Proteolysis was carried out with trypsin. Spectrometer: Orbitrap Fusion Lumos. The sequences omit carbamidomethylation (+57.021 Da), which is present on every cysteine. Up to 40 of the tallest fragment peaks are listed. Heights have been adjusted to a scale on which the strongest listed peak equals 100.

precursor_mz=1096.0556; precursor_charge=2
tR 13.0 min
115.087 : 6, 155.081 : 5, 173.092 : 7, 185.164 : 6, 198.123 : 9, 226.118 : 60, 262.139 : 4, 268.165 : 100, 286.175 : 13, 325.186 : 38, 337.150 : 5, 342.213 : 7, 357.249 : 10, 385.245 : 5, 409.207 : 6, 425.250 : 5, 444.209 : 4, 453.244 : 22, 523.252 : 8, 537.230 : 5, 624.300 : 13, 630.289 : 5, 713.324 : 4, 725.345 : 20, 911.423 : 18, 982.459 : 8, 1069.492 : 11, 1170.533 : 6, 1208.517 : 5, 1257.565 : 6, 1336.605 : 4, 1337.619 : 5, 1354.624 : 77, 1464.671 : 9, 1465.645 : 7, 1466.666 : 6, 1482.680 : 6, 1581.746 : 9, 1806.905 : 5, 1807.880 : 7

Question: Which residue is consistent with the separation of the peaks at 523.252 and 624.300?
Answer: Taking the difference yields 101.048, in agreement with threonine (T), residue mass 101.048.

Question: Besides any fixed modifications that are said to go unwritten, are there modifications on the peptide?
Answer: Nope.

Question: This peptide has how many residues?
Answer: It has 20 residues.

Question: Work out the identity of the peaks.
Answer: {"y2": 262.14, "y3": 409.21, "y4": 523.25, "y5": 624.30, "y6": 725.35, "y7": 911.42, "y8": 982.46, "y9": 1069.49, "y10": 1170.53, "y11": 1257.57, "y12": 1354.62, "y13": 1482.68, "y14": 1581.75, "b2": 173.09, "b3": 286.18, "b4": 385.25, "y12-H2O": 1336.61, "y13-H2O": 1464.67, "y13-NH3": 1465.65, "b2-H2O": 155.08, "b3-H2O": 268.17, "a4": 357.25, "internal-PQ-CO": 198.12, "internal-PQ": 226.12, "internal-VPQ": 325.19, "internal-PSTSA": 444.21, "internal-PQVQ": 453.24, "internal-PSTSAW": 630.29, "y12-H2O isotope": 1337.62}

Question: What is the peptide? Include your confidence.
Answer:
1. ATLVPQVQPSTSAWTTNFDK | confident, 99%

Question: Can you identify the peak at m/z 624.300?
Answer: That peak, m/z 624.300, is y5: the last 5 residues (TNFDK), charge 1+.